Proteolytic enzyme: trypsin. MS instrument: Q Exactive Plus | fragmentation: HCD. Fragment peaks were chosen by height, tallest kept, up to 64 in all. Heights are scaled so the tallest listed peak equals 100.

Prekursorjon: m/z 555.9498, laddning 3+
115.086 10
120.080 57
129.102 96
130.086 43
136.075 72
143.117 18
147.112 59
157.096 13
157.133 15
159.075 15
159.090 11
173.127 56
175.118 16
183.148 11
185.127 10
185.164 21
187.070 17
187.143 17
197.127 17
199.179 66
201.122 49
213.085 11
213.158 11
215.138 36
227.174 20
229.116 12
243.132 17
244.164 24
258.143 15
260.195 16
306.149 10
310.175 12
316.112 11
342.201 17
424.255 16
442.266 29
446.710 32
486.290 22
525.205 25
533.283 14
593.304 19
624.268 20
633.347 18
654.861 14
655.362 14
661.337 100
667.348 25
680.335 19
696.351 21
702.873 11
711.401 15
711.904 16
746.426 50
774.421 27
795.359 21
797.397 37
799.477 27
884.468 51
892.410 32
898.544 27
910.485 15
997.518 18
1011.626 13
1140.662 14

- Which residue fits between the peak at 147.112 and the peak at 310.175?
  The gap amounts to 163.063; the matching residue is tyrosine (Y) at residue mass 163.063.

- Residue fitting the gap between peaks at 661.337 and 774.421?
  The spacing of 113.084 matches leucine or isoleucine (L/I), whose residue mass is 113.084.

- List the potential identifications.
  1. RVNYAGLPDSPWYK 99%

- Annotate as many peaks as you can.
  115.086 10 unassigned
120.080 57 b2-NH3++
129.102 96 y1-H2O
130.086 43 y1-NH3
136.075 72 imm Y
143.117 18 unassigned
147.112 59 y1
157.096 13 unassigned
157.133 15 unassigned
159.075 15 unassigned
159.090 11 imm W
173.127 56 unassigned
175.118 16 unassigned
183.148 11 unassigned
185.127 10 unassigned
185.164 21 unassigned
187.070 17 unassigned
187.143 17 unassigned
197.127 17 unassigned
199.179 66 unassigned
201.122 49 unassigned
213.085 11 unassigned
213.158 11 unassigned
215.138 36 unassigned
227.174 20 unassigned
229.116 12 unassigned
243.132 17 unassigned
244.164 24 unassigned
258.143 15 unassigned
260.195 16 unassigned
306.149 10 unassigned
310.175 12 y2
316.112 11 unassigned
342.201 17 unassigned
424.255 16 unassigned
442.266 29 unassigned
446.710 32 y7++
486.290 22 unassigned
525.205 25 unassigned
533.283 14 b4
593.304 19 y4
624.268 20 unassigned
633.347 18 a6
654.861 14 unassigned
655.362 14 unassigned
661.337 100 b6
667.348 25 unassigned
680.335 19 y5
696.351 21 unassigned
702.873 11 unassigned
711.401 15 unassigned
711.904 16 unassigned
746.426 50 a7
774.421 27 b7
795.359 21 y6
797.397 37 unassigned
799.477 27 unassigned
884.468 51 unassigned
892.410 32 y7
898.544 27 unassigned
910.485 15 unassigned
997.518 18 unassigned
1011.626 13 unassigned
1140.662 14 unassigned

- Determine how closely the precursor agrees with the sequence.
  We calculate m/z 555.9510, so the error is -2.1 ppm.